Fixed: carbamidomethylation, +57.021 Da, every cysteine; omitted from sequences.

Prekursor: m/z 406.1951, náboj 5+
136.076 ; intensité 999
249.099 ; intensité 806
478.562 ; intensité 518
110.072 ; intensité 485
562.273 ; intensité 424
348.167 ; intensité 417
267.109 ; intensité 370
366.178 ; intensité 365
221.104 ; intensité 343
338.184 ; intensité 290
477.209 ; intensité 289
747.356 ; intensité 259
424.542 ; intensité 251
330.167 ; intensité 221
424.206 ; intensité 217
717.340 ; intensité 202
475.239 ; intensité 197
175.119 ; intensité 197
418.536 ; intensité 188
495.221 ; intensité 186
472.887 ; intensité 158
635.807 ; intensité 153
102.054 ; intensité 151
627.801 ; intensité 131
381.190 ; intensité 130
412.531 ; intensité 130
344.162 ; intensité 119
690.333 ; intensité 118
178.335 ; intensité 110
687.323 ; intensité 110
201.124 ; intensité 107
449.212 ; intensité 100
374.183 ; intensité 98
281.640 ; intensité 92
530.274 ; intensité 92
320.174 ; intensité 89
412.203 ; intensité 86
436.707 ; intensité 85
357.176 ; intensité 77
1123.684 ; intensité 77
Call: EHVEVYERTHGQSHYR
How sure: 99%
Elemental formula: C87H127N29O28 | Precursor error: -0.7 ppm | Bonds covered: 13 of 15 | Protein's organism: Homo sapiens | Observed mass: 2025.939 Da | Peptide ends: one end was not made by the enzyme | Order taken from the database: E1-H2, T9-H10
Ion assignments: {"imm. Y": 136.076, "b2-H2O": 249.099, "y11^3": 478.562, "imm. H": 110.072, "y4": 562.273, "b8^3": 348.167, "b2": 267.109, "b3": 366.178, "y2": 338.184, "b4-H2O": 477.209, "y6": 747.356, "y10^3+i": 424.542, "y10^3": 424.206, "y11^2": 717.340, "y3": 475.239, "y1": 175.119, "b4": 495.221, "y10^2": 635.807, "a1": 102.054, "y9^3": 381.190, "y5": 690.333, "int(YER)": 449.212, "y6^2": 374.183, "y4^2": 281.640, "y2-H2O": 320.174}

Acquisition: The sample was taken from Homo sapiens. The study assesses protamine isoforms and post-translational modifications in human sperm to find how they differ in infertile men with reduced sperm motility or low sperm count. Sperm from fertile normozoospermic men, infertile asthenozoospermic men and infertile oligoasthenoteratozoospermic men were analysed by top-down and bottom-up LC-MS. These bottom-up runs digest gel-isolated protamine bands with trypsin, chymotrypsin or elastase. Experimental condition: material: sperm; extract: acid-extracted protamines, gel bands of protamine 1 and 2. The proteins had been digested by trypsin. Instrument = Orbitrap Fusion Lumos.